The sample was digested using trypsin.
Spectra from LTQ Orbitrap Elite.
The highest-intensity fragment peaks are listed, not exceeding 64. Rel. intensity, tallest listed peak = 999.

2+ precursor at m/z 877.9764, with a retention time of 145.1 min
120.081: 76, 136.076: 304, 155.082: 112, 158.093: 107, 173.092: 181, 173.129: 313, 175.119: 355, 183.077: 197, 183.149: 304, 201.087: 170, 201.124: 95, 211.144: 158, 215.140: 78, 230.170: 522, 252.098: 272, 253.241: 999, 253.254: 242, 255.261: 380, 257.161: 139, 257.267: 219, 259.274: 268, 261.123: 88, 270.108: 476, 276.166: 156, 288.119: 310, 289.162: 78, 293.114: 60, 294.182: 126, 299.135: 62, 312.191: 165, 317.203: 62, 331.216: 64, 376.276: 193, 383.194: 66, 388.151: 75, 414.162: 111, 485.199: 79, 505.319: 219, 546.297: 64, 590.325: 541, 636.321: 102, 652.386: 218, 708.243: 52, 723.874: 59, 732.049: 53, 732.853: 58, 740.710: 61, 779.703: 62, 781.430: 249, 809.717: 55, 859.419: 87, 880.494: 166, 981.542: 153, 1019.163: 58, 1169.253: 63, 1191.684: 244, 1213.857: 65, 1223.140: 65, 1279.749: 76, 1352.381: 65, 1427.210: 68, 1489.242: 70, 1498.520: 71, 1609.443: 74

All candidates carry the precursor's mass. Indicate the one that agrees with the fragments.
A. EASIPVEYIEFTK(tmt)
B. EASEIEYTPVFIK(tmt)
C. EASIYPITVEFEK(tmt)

C
Matched ions (b and y): 3 for A, 3 for B and 9 for C.

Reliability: 0.99
Explained peaks:
y1 376.276
y2 505.319
y3 652.386
y4 781.430
y5 880.494
y6 981.542
y8 1191.684
b2 201.087
b3 288.119
b2-H2O 183.077
b3-H2O 270.108
b4-H2O 383.194
a2 173.092
internal PIT-H2O 294.182
internal PIT 312.191
immonium F 120.081
immonium Y 136.076
intact tag 230.170